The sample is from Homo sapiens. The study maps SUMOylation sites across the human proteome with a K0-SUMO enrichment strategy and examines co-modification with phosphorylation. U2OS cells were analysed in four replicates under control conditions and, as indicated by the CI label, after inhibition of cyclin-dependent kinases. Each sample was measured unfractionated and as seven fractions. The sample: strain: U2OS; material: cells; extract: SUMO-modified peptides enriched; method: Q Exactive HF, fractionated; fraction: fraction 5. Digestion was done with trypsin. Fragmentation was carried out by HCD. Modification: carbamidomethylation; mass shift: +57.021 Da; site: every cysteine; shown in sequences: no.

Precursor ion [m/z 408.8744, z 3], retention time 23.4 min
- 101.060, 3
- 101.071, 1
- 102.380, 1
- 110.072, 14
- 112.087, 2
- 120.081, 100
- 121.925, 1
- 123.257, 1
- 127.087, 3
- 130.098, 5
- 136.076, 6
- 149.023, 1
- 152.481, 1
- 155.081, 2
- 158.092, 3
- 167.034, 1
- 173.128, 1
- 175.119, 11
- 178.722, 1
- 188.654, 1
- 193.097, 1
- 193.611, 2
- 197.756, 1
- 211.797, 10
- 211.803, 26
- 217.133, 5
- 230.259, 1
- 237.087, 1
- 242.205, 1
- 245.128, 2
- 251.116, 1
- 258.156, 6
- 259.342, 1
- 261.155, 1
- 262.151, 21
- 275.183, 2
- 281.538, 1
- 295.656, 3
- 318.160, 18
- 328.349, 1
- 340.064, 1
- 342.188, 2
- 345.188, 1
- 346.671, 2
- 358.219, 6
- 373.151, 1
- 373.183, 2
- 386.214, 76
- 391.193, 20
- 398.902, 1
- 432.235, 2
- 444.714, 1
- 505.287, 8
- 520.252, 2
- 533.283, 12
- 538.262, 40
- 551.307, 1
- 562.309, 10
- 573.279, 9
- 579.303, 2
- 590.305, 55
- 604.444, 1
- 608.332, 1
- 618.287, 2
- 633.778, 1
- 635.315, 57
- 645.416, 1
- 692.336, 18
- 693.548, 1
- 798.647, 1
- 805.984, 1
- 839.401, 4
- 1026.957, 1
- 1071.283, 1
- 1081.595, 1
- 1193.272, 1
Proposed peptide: RTQFGPFESR
Reliability: almost certain
Competing matches: nothing close
PTMs: none
Elemental formula: C54H81N17O16
Explained intensity: 81%
Cleavages seen: 8 of 9
Neutral mass: 1223.601 Da
Annotated peaks: y1 at 175.119; y2 at 262.151; y3 at 391.193; y4 at 538.262; y5 at 635.315; y5²⁺ at 318.160; y6 at 692.336; y6²⁺ at 346.671; y7 at 839.401; b2 at 258.156; b3 at 386.214; b3²⁺ at 193.611; b4 at 533.283; b5 at 590.305; b5²⁺ at 295.656; y1-NH3 at 158.092; y3-H2O at 373.183; y4-H2O at 520.252; y5-NH3 at 618.287; b5-NH3 at 573.279; a3 at 358.219; a4 at 505.287; a5 at 562.309; internal GP-CO at 127.087; internal GP at 155.081; internal PF-CO at 217.133; internal PF at 245.128; imm. Q at 101.071; imm. R-NH3 at 112.087; imm. F at 120.081